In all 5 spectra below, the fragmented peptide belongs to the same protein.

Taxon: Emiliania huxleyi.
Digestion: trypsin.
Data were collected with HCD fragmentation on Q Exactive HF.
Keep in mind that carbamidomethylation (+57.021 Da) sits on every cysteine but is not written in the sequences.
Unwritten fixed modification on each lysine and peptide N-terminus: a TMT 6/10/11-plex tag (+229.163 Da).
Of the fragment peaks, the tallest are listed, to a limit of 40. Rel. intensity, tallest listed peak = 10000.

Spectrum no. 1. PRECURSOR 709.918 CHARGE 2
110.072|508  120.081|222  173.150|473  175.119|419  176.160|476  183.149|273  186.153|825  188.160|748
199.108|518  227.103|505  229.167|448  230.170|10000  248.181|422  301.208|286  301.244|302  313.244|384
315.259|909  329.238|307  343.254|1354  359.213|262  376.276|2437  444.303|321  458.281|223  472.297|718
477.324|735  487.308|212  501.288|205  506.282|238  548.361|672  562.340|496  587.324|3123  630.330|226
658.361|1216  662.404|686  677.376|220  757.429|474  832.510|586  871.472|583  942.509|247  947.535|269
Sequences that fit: {"LEDAVNATK": 0.99}
Peak assignments: 230.170 whole tag, 315.259 a1, 343.254 b1, 376.276 y1, 444.303 a2, 472.297 b2, 477.324 y2, 548.361 y3, 587.324 b3, 658.361 b4, 662.404 y4, 757.429 b5, 832.510 y6, 871.472 b6, 942.509 b7, 947.535 y7

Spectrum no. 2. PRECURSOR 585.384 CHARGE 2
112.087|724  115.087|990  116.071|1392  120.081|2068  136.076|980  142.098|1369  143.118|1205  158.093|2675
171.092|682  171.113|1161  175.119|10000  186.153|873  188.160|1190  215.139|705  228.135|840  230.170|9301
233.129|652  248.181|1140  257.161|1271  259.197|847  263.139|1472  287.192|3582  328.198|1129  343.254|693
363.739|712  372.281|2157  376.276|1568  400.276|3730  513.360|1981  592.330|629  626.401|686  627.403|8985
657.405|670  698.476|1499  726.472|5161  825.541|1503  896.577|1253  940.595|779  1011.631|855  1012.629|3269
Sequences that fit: {"GILNVVAVR": 0.99}
Peak assignments: 112.087 immonium R-NH3, 143.118 internal VA-CO, 158.093 y1-NH3, 171.113 internal VA, 175.119 y1, 228.135 internal LN, 230.170 whole tag, 257.161 y2-NH3, 259.197 a1, 287.192 b1, 328.198 y3-NH3, 372.281 a2, 400.276 b2, 513.360 b3, 627.403 b4, 657.405 y6, 698.476 a5, 726.472 b5, 825.541 b6, 896.577 b7

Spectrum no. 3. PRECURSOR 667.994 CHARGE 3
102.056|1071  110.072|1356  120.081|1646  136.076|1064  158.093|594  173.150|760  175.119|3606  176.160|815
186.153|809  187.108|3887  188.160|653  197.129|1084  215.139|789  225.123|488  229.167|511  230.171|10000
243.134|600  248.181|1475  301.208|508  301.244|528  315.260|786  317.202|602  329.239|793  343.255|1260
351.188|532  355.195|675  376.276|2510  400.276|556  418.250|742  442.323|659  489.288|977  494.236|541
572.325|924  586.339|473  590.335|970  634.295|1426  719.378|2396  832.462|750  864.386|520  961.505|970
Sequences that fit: {"STATELEITEGM(+15.99)GFDR": 0.99}
Peak assignments: 102.056 immonium E, 120.081 immonium F, 158.093 y1-NH3, 175.119 y1, 230.171 whole tag, 317.202 b1, 418.250 b2, 489.288 b3, 494.236 y4, 572.325 b4-H2O, 590.335 b4, 634.295 y6-CH4SO, 719.378 b5, 832.462 b6, 864.386 y8-CH4SO, 961.505 b7

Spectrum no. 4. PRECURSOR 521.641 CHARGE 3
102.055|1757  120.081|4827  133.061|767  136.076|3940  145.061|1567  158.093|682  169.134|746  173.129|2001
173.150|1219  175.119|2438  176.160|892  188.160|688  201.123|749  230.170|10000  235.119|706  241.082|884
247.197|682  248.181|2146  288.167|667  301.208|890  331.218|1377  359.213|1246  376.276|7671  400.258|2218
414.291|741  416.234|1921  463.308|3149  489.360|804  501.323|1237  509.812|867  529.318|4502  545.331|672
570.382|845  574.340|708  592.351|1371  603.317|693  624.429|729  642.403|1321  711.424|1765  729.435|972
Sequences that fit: {"EGLISLEESK": 0.99}
Peak assignments: 102.055 immonium E, 230.170 whole tag, 288.167 y3-NH3 2+, 331.218 a1, 359.213 b1, 376.276 y1, 416.234 b2, 463.308 y2, 501.323 a3, 529.318 b3, 574.340 y8 2+, 592.351 y3, 642.403 b4, 711.424 b5-H2O, 729.435 b5

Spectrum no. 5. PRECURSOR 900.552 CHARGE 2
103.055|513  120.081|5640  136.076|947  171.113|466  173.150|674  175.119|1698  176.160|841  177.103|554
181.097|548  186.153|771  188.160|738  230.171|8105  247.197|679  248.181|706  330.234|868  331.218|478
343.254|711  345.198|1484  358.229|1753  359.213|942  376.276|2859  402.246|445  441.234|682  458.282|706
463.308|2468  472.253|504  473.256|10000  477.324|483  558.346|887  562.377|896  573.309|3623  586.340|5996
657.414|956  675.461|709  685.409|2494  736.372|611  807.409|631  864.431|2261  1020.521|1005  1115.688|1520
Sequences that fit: {"QDLVPTLELVSK": 0.99}
Peak assignments: 230.171 whole tag, 330.234 a1, 358.229 b1, 376.276 y1, 441.234 internal PTLE, 463.308 y2, 473.256 b2, 558.346 y8 2+, 562.377 y3, 586.340 b3, 657.414 a4, 675.461 y4, 685.409 b4, 1115.688 y8

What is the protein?
Chaperonin GroEL, chloroplastic (groEL, Q4G3D5).

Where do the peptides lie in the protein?
EGLISLEESK (172-181), STATELEITEGMGFDR (182-197), QDLVPTLELVSK (232-243), GILNVVAVR (270-278), LEDAVNATK (396-404).

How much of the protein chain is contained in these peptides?
56 of 531 residues, which is 11%.